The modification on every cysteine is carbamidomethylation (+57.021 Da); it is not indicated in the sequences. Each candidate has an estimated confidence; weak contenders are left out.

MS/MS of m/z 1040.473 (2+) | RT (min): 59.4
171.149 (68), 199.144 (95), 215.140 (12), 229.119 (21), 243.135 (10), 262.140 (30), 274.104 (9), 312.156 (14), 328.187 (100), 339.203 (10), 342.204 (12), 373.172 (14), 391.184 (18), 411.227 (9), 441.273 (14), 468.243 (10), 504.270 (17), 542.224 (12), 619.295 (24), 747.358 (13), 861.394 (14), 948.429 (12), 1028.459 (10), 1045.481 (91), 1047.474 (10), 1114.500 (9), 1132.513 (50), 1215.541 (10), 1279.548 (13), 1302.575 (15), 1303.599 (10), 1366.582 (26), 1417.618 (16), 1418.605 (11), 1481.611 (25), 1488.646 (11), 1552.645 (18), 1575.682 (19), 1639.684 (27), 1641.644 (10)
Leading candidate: VVELSADSM[Oxidation]SPSNQDLEDK, 0.99
Monoisotopic mass: 2078.9314 Da | Explained intensity: 90% | Bond coverage: 16 of 18 | Neutral mass: 2078.931 Da | Residues the ladder does not order: D18-K19
Identified fragments: 171.15 a2 | 199.14 b2 | 215.14 int. EL-CO | 229.12 int. VE | 243.14 int. EL | 262.14 y2 | 274.10 int. SAD | 328.19 b3 | 342.20 int. VEL | 373.17 y3-H2O | 391.18 y3 | 441.27 b4 | 504.27 y4 | 542.22 int. PSNQD | 619.30 y5 | 747.36 y6 | 861.39 y7 | 948.43 b9 | 1028.46 y9-NH3 | 1045.48 y9 | 1114.50 b11-H2O | 1132.51 b11 | 1279.55 y11 | 1302.58 y12-CH4SO | 1366.58 y12 | 1417.62 y13-CH4SO | 1481.61 y13 | 1488.65 y14-CH4SO | 1552.65 y14 | 1575.68 y15-CH4SO | 1639.68 y15

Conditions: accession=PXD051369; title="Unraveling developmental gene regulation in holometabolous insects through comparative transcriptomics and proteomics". The sample material stems from Bombyx mori. Conditions of this sample: material: whole animal; time: egg, freshly laid (white); stage: egg. Digestion protease: trypsin. The mass spectrometer used was Orbitrap Exploris 480, with HCD as the fragmentation method.